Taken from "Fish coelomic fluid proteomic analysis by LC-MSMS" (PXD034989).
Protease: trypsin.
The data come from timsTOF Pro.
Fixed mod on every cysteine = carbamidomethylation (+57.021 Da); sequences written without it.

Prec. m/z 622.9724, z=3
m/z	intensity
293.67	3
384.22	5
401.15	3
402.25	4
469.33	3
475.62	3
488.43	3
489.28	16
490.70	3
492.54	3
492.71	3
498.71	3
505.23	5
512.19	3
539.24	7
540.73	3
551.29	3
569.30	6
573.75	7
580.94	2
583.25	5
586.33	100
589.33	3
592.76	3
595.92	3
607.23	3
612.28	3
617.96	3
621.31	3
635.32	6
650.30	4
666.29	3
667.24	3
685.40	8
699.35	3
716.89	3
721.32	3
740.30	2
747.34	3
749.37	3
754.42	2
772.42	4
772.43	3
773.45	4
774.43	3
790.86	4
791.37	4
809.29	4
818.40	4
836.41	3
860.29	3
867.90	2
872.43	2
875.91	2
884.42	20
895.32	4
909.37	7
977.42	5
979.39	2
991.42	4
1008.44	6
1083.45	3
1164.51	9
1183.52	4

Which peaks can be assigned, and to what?
293.67 y5++ | 384.22 b4+ | 402.25 y3+ | 489.28 y4+ | 539.24 b11-H2O++ | 569.30 y5-NH3+ | 583.25 b12-NH3++ | 586.33 y5+ | 635.32 b6+ | 685.40 y6+ | 749.37 b7+ | 754.42 y7-H2O+ | 772.43 y7+ | 790.86 y15-NH3++ | 818.40 b8-H2O+ | 836.41 b8+ | 875.91 y17-NH3++ | 884.42 y17++ | 991.42 b10-NH3+ | 1008.44 b10+ | 1164.51 b12-H2O+

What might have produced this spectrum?
VGINNHNSGDSSVPSNLR, probability 99%

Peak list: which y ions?
y3, y4, y5, y6, y7 and y17.